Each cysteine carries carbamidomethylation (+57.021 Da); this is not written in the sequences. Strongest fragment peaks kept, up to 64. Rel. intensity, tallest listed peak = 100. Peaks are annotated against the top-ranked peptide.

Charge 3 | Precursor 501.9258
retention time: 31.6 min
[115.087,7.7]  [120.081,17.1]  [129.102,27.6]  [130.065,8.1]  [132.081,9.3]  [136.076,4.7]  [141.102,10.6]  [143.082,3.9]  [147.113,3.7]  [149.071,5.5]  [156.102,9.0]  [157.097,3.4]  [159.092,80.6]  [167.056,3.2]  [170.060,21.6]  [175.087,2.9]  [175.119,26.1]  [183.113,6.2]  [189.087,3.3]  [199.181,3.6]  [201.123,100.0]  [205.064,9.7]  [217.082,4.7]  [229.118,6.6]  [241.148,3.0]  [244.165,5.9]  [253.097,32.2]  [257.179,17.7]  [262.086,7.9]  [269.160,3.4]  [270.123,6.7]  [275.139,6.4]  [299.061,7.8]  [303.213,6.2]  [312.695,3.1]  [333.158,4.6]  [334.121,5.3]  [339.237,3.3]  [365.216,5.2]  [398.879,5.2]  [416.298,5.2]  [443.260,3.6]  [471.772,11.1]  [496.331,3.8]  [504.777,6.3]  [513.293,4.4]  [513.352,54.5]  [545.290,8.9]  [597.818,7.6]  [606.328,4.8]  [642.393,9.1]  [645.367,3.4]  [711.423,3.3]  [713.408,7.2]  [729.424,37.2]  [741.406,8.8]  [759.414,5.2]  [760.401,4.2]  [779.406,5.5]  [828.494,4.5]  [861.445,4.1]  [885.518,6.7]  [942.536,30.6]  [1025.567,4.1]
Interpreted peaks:
mz,ion
129.102,GV-CO internal
157.097,GV internal
159.092,immonium W
175.119,y1
189.087,SE-CO internal
201.123,a2
205.064,M[+15.9949]G internal
217.082,SE internal
229.118,b2
257.179,y4²⁺
262.086,M[+15.9949]GG internal
303.213,y2
312.695,y5-H2O²⁺
334.121,WM[+15.9949] internal
339.237,PLK internal
365.216,y6²⁺
416.298,y3
443.260,y8²⁺
471.772,y9²⁺
513.293,y10-CH4SO²⁺
513.352,y4
545.290,y10²⁺
642.393,y5
729.424,y6
828.494,y7
885.518,y8
942.536,y9
1025.567,y10-CH4SO
Best candidate: DIWM[+15.9949]GGVSEPLKR (confidence 99%)
Modified residues: oxidation on M4 | Elemental formula: C66H106N18O20S | Calculated monoisotopic mass: 1502.7551 Da

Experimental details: The sample analysed here came from Homo sapiens. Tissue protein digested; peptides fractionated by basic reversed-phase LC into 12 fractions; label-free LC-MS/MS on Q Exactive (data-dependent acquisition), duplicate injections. Experimental condition: material: lung tissue; clinical group: lung squamous cell carcinoma tumor; method: label-free LC-MS/MS, Q Exactive, basic reversed-phase fractionation; fraction: bRPLC fraction 09. The data were collected using HCD fragmentation.